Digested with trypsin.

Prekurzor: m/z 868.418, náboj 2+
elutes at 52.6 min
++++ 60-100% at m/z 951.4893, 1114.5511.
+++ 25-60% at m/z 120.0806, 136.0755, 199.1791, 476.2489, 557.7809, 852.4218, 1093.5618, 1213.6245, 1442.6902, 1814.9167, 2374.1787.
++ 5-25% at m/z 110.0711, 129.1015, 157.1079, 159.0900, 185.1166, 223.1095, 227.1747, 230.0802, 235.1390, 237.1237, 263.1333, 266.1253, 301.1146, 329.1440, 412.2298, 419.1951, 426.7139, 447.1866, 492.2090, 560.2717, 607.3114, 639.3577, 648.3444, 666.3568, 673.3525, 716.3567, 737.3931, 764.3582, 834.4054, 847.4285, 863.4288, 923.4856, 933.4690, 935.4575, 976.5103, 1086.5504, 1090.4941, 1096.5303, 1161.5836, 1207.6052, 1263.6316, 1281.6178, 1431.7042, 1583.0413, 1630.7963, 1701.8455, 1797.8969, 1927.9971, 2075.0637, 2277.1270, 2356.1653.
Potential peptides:
- HQLSSLADVYVNDAFG 0.99
Matched intensity: 50%
Specificity: one end was not made by the enzyme
Order not fixed by the main ion series: H1-Q2, L3-L6, N12-D13, F15-G16
Peak labels: 110.0711 = Imm-H, 120.0806 = Imm-F, 136.0755 = Imm-Y, 223.1095 = y2, 266.1253 = b2, 301.1146 = int NDA, 329.1440 = int VND, 426.7139 = b8^2, 476.2489 = b9^2, 492.2090 = int YVND, 557.7809 = b10^2, 607.3114 = b11^2, 648.3444 = b6-H2O, 666.3568 = b6, 737.3931 = b7, 834.4054 = b8-H2O, 852.4218 = b8, 951.4893 = b9, 1086.5504 = a10, 1114.5511 = b10, 1213.6245 = b11, 1442.6902 = b13